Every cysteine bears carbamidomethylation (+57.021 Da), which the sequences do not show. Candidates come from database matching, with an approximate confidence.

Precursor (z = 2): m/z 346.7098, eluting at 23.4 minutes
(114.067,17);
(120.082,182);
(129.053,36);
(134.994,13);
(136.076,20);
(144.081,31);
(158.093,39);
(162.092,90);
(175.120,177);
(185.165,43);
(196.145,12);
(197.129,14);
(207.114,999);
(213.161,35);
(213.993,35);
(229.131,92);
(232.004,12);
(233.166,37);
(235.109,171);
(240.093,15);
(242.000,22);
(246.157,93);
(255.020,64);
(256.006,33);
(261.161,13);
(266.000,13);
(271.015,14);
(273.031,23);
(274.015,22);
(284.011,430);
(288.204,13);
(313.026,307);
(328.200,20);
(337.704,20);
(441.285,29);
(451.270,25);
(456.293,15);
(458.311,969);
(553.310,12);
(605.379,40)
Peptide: SFLVAR (0.90)
Formula: C32H53N9O8; Mass error: +4.8 ppm; Matched intensity: 70%; Bonds covered: 4 of 5
Peak annotations:
(114.067,17) <unknown>;
(120.082,182) <imm F>;
(129.053,36) <unknown>;
(134.994,13) <unknown>;
(136.076,20) <unknown>;
(144.081,31) <unknown>;
(158.093,39) <y1-NH3>;
(162.092,90) <unknown>;
(175.120,177) <y1>;
(185.165,43) <int LV-CO>;
(196.145,12) <unknown>;
(197.129,14) <unknown>;
(207.114,999) <a2>;
(213.161,35) <int LV>;
(213.993,35) <unknown>;
(229.131,92) <y2-NH3>;
(232.004,12) <unknown>;
(233.166,37) <int FL-CO>;
(235.109,171) <b2>;
(240.093,15) <unknown>;
(242.000,22) <unknown>;
(246.157,93) <y2>;
(255.020,64) <unknown>;
(256.006,33) <unknown>;
(261.161,13) <int FL>;
(266.000,13) <unknown>;
(271.015,14) <unknown>;
(273.031,23) <unknown>;
(274.015,22) <unknown>;
(284.011,430) <unknown>;
(288.204,13) <unknown>;
(313.026,307) <unknown>;
(328.200,20) <y3-NH3>;
(337.704,20) <p-H2O 2+>;
(441.285,29) <y4-NH3>;
(451.270,25) <unknown>;
(456.293,15) <unknown>;
(458.311,969) <y4>;
(553.310,12) <unknown>;
(605.379,40) <y5>

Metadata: Organism of origin: Homo sapiens. Fragmentation was carried out by HCD.